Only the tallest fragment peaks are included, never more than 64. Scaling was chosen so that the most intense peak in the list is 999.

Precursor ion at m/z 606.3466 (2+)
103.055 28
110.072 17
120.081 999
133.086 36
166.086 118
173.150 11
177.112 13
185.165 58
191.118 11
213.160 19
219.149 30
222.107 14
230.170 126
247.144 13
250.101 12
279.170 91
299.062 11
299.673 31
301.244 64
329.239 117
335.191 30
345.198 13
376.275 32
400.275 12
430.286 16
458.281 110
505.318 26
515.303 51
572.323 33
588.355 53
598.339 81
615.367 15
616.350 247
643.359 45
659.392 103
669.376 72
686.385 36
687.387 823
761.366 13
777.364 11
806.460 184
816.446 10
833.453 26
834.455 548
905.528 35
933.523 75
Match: [+229.1629]-VEGTAFVIF (confidence 0.99)
Modifications: a TMT 6/10/11-plex tag on the N-terminus | Calculated monoisotopic mass: 1210.6801 Da | Intensity explained: 90% | Backbone bonds with an ion: 8 of 8 | Source protein: Complement C3 (C3, P01024) | Location: 265-273 | Organism: Homo sapiens | Precursor neutral mass: 1210.679 Da | Peptide ends: one end was not made by the enzyme | Residues the ladder does not order: none
Annotation: 120.081: immonium F, 687.387: b5, 834.455: b6, 616.350: b4, 806.460: a6, 230.170: whole tag, 166.086: y1, 329.239: b1, 458.281: b2, 659.392: a5, 279.170: y2, 598.339: b4-H2O, 933.523: b7, 669.376: b5-H2O, 301.244: a1, 185.165: VI-CO internal, 588.355: a4, 515.303: b3, 905.528: a7, 219.149: FV-CO internal, 213.160: VI internal, 430.286: a2, 247.144: FV internal, 816.446: b6-H2O

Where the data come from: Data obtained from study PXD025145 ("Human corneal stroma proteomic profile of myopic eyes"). Derived from Homo sapiens. Recorded for this sample: run type: fraction series; material: corneal stroma tissue (surgical lenticule); clinical group: myopia; tmt channels: low myopia (3 pools) and high myopia (3 pools); fraction: fraction 8. Protease used: trypsin. Instrument and fragmentation method: Q Exactive, HCD.